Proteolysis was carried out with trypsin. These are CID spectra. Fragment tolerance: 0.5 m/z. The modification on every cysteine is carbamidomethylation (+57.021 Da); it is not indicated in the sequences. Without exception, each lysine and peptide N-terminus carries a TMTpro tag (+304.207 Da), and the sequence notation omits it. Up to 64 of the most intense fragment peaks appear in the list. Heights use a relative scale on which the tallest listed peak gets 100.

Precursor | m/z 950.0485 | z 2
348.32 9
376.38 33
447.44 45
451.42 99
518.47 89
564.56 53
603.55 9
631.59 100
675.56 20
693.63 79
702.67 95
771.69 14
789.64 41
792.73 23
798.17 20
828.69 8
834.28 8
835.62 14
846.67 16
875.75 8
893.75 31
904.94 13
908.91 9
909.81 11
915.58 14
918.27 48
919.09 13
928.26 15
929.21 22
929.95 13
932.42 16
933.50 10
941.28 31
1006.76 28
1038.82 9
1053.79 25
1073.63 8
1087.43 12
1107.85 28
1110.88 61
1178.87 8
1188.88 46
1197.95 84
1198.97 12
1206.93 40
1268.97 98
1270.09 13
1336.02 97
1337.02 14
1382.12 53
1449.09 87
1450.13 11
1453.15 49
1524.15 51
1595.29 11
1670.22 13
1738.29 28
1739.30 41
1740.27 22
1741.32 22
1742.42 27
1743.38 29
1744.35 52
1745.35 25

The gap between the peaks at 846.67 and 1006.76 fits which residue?
Taking the difference yields 160.09, in agreement with cysteine (C) with carbamidomethylation, residue mass 160.03.

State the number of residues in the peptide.
Residue count: 13.

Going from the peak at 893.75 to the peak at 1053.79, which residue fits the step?
Gap of 160.04 observed, consistent with residue mass 160.03 for cysteine (C) with carbamidomethylation.

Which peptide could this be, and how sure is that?
AAALASGCTVEIK - 0.99

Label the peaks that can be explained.
- a1, 348.32
- b1, 376.38
- b2, 447.44
- y1, 451.42
- b3, 518.47
- y2, 564.56
- a4, 603.55
- b4, 631.59
- y3-H2O, 675.56
- y3, 693.63
- b5, 702.67
- b6-H2O, 771.69
- b6, 789.64
- y4, 792.73
- b7-H2O, 828.69
- b7, 846.67
- y5-H2O, 875.75
- y5, 893.75
- p-H2O++, 941.28
- b8, 1006.76
- y6, 1053.79
- b9, 1107.85
- y7, 1110.88
- a10, 1178.87
- b10-H2O, 1188.88
- y8, 1197.95
- y8 isotope, 1198.97
- b10, 1206.93
- y9, 1268.97
- y9 isotope, 1270.09
- b11, 1336.02
- b11 isotope, 1337.02
- y10, 1382.12
- b12, 1449.09
- b12 isotope, 1450.13
- y11, 1453.15
- y12, 1524.15